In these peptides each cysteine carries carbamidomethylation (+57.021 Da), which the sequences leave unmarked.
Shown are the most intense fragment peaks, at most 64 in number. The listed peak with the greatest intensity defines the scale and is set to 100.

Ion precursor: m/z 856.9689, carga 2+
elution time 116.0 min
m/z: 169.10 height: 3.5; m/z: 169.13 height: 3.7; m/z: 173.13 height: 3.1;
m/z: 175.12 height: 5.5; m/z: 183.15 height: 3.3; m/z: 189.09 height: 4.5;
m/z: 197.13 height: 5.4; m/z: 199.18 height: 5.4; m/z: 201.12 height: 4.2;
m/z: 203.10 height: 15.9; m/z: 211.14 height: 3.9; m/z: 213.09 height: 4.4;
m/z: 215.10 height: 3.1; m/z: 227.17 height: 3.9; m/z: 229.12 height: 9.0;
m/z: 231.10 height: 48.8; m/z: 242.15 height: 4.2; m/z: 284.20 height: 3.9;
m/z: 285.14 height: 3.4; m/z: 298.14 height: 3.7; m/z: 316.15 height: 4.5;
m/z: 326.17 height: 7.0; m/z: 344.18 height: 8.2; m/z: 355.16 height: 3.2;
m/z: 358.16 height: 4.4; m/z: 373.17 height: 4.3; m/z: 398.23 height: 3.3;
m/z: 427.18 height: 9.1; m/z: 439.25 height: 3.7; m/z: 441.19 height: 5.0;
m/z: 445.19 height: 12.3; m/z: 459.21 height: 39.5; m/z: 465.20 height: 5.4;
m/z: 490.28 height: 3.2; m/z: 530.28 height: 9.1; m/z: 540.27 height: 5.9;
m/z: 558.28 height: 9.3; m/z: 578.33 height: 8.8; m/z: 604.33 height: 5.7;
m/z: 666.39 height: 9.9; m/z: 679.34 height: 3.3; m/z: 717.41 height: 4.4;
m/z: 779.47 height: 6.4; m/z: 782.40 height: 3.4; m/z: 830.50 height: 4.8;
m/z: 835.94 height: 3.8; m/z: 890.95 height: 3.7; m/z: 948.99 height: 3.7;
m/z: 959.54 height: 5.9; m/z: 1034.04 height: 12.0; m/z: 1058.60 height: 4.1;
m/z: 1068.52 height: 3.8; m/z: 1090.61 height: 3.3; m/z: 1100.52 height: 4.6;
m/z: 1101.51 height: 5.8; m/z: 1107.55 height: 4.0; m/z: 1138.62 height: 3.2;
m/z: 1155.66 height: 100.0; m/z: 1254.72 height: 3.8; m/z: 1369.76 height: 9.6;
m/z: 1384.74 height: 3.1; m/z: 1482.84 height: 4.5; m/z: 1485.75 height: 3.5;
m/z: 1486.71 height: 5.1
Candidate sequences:
  TEIDVPVEILNITEK	0.99
Modified residues: none
Elemental formula: C76H129N17O27
Calculated monoisotopic mass: 1711.9244 Da
Matched intensity: 69%
Cleavages seen: 10 of 14
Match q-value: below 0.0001
Neutral mass: 1711.923 Da
Order taken from the database: T1-E2, I12-K15
Explained peaks:
m/z: 169.10 height: 3.5 ann: n/a; m/z: 169.13 height: 3.7 ann: int. VP-28; m/z: 173.13 height: 3.1 ann: n/a;
m/z: 175.12 height: 5.5 ann: n/a; m/z: 183.15 height: 3.3 ann: n/a; m/z: 189.09 height: 4.5 ann: n/a;
m/z: 197.13 height: 5.4 ann: int. VP; m/z: 199.18 height: 5.4 ann: int. IL-28; m/z: 201.12 height: 4.2 ann: int. ID-28;
m/z: 203.10 height: 15.9 ann: a2; m/z: 211.14 height: 3.9 ann: n/a; m/z: 213.09 height: 4.4 ann: b2-18;
m/z: 215.10 height: 3.1 ann: int. DV; m/z: 227.17 height: 3.9 ann: int. IL; m/z: 229.12 height: 9.0 ann: int. ID;
m/z: 231.10 height: 48.8 ann: b2; m/z: 242.15 height: 4.2 ann: n/a; m/z: 284.20 height: 3.9 ann: n/a;
m/z: 285.14 height: 3.4 ann: n/a; m/z: 298.14 height: 3.7 ann: n/a; m/z: 316.15 height: 4.5 ann: n/a;
m/z: 326.17 height: 7.0 ann: b3-18; m/z: 344.18 height: 8.2 ann: b3; m/z: 355.16 height: 3.2 ann: n/a;
m/z: 358.16 height: 4.4 ann: int. EID; m/z: 373.17 height: 4.3 ann: n/a; m/z: 398.23 height: 3.3 ann: n/a;
m/z: 427.18 height: 9.1 ann: n/a; m/z: 439.25 height: 3.7 ann: int. PVEI; m/z: 441.19 height: 5.0 ann: b4-18;
m/z: 445.19 height: 12.3 ann: n/a; m/z: 459.21 height: 39.5 ann: b4; m/z: 465.20 height: 5.4 ann: n/a;
m/z: 490.28 height: 3.2 ann: y4; m/z: 530.28 height: 9.1 ann: a5; m/z: 540.27 height: 5.9 ann: b5-18;
m/z: 558.28 height: 9.3 ann: b5; m/z: 578.33 height: 8.8 ann: y10(2+); m/z: 604.33 height: 5.7 ann: y5;
m/z: 666.39 height: 9.9 ann: n/a; m/z: 679.34 height: 3.3 ann: n/a; m/z: 717.41 height: 4.4 ann: y6;
m/z: 779.47 height: 6.4 ann: n/a; m/z: 782.40 height: 3.4 ann: n/a; m/z: 830.50 height: 4.8 ann: y7;
m/z: 835.94 height: 3.8 ann: n/a; m/z: 890.95 height: 3.7 ann: n/a; m/z: 948.99 height: 3.7 ann: n/a;
m/z: 959.54 height: 5.9 ann: y8; m/z: 1034.04 height: 12.0 ann: n/a; m/z: 1058.60 height: 4.1 ann: y9;
m/z: 1068.52 height: 3.8 ann: n/a; m/z: 1090.61 height: 3.3 ann: n/a; m/z: 1100.52 height: 4.6 ann: n/a;
m/z: 1101.51 height: 5.8 ann: n/a; m/z: 1107.55 height: 4.0 ann: n/a; m/z: 1138.62 height: 3.2 ann: y10-17;
m/z: 1155.66 height: 100.0 ann: y10; m/z: 1254.72 height: 3.8 ann: y11; m/z: 1369.76 height: 9.6 ann: y12;
m/z: 1384.74 height: 3.1 ann: n/a; m/z: 1482.84 height: 4.5 ann: y13; m/z: 1485.75 height: 3.5 ann: n/a;
m/z: 1486.71 height: 5.1 ann: n/a

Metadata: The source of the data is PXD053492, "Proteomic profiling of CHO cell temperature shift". Species sampled: Cricetulus griseus. The proteins underwent trypsin digestion. Instrument: Orbitrap Eclipse; fragmentation: HCD.